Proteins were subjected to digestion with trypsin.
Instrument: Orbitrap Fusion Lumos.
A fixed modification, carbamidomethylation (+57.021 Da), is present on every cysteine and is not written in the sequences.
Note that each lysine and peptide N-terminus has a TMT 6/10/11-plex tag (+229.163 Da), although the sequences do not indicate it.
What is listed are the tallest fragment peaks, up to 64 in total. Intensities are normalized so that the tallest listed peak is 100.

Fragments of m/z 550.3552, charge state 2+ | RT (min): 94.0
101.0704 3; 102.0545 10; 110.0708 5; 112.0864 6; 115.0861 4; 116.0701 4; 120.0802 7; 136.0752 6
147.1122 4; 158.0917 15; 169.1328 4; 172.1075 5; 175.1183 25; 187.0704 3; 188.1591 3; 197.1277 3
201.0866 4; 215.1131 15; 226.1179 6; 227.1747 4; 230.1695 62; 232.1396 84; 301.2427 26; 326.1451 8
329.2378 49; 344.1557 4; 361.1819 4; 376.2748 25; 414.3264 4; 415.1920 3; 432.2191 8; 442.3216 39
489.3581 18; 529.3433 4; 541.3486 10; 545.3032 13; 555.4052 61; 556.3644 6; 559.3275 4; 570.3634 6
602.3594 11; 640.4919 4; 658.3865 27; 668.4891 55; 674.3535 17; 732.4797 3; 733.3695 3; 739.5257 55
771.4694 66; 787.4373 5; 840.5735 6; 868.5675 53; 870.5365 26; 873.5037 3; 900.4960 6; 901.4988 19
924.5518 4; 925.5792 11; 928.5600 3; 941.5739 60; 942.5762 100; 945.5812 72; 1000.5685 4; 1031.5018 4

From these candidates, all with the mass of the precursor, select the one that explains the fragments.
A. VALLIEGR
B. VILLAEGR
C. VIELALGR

Answer: B
b and y ions matched to peaks: 8 for A, 13 for B and 9 for C.

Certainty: 99%
Peak annotations: immonium E 102.0545 | immonium R-NH3 112.0864 | y1-NH3 158.0917 | y1 175.1183 | EG internal 187.0704 | AE internal 201.0866 | y2-NH3 215.1131 | IL internal 227.1747 | tag ion 230.1695 | y2 232.1396 | a1 301.2427 | b1 329.2378 | y3-NH3 344.1557 | y3 361.1819 | a2 414.3264 | y4-NH3 415.1920 | y4 432.2191 | b2 442.3216 | precursor-H2O++ 541.3486 | y5 545.3032 | b3 555.4052 | a4 640.4919 | y6 658.3865 | b4 668.4891 | b5 739.5257 | y7 771.4694 | a6 840.5735 | b6 868.5675